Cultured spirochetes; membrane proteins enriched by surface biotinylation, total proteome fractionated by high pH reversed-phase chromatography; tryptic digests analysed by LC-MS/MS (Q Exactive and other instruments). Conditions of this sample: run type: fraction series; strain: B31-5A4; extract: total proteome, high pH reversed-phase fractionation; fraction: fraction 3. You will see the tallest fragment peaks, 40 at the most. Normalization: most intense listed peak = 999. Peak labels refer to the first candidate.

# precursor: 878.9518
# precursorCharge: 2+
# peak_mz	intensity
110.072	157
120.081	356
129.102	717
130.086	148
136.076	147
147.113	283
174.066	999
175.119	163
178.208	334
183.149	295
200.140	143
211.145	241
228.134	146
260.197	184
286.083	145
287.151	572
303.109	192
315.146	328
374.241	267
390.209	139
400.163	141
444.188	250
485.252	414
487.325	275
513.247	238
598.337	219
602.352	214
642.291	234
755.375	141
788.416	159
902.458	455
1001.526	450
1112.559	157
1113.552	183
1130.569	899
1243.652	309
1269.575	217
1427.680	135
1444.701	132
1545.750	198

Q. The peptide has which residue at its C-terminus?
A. K, that is, lysine.

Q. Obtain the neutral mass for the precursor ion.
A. Neutral mass: 1755.889 Da; formula: (m/z − 1.00728) × 2.

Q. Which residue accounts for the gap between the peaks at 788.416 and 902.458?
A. The step is 114.042; asparagine (N) has residue mass 114.043 and matches it.

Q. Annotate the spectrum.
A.
147.11 y1
260.20 y2
374.24 y3
487.33 y4
602.35 y5
788.42 y7
902.46 y8
1001.53 y9
1130.57 y10
1243.65 y11
211.15 b2
129.10 y1-H2O
130.09 y1-NH3
1112.56 y10-H2O
1113.55 y10-NH3
183.15 a2
200.14 int(LN-CO)
228.13 int(LN)

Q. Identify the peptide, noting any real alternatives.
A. LPTW[Oxidation]IEVNADDLNIK [probable, 90%]

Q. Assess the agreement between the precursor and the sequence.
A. Error in ppm: -8.7 (calculated m/z 878.9594).

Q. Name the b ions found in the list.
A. b2.

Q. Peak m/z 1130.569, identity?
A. That's y10 at m/z 1130.569, in other words the last 10 residues (EVNADDLNIK), charge 1+.